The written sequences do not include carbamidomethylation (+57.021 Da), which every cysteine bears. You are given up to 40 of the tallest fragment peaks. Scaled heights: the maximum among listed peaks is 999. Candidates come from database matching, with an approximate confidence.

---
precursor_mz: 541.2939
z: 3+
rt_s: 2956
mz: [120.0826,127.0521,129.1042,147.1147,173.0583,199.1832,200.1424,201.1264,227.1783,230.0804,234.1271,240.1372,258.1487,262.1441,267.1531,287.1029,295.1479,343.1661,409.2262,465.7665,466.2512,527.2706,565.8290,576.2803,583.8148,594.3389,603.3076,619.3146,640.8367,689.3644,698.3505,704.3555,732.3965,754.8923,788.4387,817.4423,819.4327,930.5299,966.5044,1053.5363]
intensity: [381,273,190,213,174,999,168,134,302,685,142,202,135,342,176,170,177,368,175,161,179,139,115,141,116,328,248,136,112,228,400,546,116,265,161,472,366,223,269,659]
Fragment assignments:
  147.1147 y1 +K
  262.1441 y2 +D
  619.3146 y5 +NKD
  732.3965 y6 +L
  819.4327 y7 +S
  966.5044 y8 +F
  1053.5363 y9 +S
  527.2706 y9 2+
  583.8148 y10 2+ +I
  640.8367 y11 2+ +N
  698.3505 y12 2+ +D
  754.8923 y13 2+ +L
  227.1783 b2 +IL
  129.1042 y1-H2O
  199.1832 a2
  201.1264 internal IS
  230.0804 internal DN
  343.1661 internal LDN
  120.0826 imm. F
Candidate: ILDNISFSLNKDDK
Chance of being right: 0.99
Modified residues: none; Calculated monoisotopic mass: 1620.8359 Da; Mass error: +14.8 ppm; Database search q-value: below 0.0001; Protein: ABC-F family ATPase (CKN69_04110, A0A2R7ZUQ6); Protein positions: 334-347; Taxon: Carnobacterium divergens
Likely interfering peptide: GDNFGSLIITHYQR [z=3] - b2 173.0583, b3 287.1029, y3 466.2512, y4 603.3076, y5 704.3555, y6 817.4423, y7 930.5299

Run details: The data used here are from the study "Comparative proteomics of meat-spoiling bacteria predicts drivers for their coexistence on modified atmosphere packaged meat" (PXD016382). Conditions of this sample: material: bacterial cells; medium: meat simulation medium; time: exponential growth phase. The protein sample was treated with trypsin for digestion. The peptide ions were fragmented by HCD; the mass spectrometer was Q Exactive HF-X.